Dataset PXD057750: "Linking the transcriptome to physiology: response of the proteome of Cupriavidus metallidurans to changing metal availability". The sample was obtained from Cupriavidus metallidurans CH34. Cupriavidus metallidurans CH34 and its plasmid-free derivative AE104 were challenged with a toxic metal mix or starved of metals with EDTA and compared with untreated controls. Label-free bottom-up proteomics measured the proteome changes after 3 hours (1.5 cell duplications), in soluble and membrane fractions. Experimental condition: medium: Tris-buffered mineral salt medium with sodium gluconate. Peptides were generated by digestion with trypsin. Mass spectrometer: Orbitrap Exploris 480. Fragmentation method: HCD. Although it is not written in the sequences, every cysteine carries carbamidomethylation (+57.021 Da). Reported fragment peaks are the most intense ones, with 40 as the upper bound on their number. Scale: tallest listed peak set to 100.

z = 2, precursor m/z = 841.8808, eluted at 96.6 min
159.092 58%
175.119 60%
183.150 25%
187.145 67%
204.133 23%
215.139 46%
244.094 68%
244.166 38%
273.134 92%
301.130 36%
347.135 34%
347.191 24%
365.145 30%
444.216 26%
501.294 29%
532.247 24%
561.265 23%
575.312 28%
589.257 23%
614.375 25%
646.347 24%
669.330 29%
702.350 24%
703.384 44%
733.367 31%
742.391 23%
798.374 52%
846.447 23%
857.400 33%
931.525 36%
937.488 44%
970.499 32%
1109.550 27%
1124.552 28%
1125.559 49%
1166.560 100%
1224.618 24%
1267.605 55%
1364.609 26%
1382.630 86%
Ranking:
  NWDTGGDAYAGWITR - secure
PTMs: none
Molecular formula: C75H103N21O24
Monoisotopic mass: 1681.7485 Da
Precursor mass error: -0.9 ppm
Share of listed intensity explained: 48%
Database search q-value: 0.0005
From protein: DUF6630 domain-containing protein (Rmet_5570, Q1LBP7)
Position in protein: 129-143
Measured neutral mass: 1681.747 Da
Cleavage: one end was not made by the enzyme
Order taken from the database: N1-W2, G5-D7, A8-Y9, A10-T14
Assigned peaks: 1166.560 y11, 273.134 a2, 1382.630 y13, 244.094 GDA internal, 187.145 IT-28 internal, 175.119 y1, 159.092 imm(W), 1267.605 y12, 215.139 IT internal, 937.488 y8, 703.384 y6, 301.130 b2